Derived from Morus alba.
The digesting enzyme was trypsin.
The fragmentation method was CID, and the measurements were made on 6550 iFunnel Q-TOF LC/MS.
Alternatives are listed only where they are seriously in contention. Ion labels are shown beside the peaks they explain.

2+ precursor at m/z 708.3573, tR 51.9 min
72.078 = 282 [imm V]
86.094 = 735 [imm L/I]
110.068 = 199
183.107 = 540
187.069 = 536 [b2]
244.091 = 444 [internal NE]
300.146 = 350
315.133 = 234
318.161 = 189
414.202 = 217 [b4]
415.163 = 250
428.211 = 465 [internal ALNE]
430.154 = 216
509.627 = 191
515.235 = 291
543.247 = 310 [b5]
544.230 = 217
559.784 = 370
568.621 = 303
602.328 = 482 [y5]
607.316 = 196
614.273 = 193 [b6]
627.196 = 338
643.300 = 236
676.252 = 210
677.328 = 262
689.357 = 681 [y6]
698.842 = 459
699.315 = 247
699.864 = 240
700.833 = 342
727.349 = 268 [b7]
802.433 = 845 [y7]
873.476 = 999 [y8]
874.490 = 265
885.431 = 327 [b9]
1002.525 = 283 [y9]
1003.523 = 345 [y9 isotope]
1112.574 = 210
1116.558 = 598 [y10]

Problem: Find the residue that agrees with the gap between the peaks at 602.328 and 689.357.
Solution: A residue mass of 87.032, that of serine (S), matches the observed gap of 87.029.

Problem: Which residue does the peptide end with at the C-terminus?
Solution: Residue: arginine (R).

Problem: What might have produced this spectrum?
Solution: DALNEALSAEVQR
Probability correct: 99%

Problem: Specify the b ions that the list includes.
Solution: b2, b4, b5, b6, b7 and b9.

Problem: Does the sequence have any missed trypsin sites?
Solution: None.

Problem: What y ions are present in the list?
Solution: y5, y6, y7, y8, y9 and y10.

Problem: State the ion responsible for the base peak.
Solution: That's y8 at m/z 873.476, in other words the last 8 residues (ALSAEVQR), charge 1+.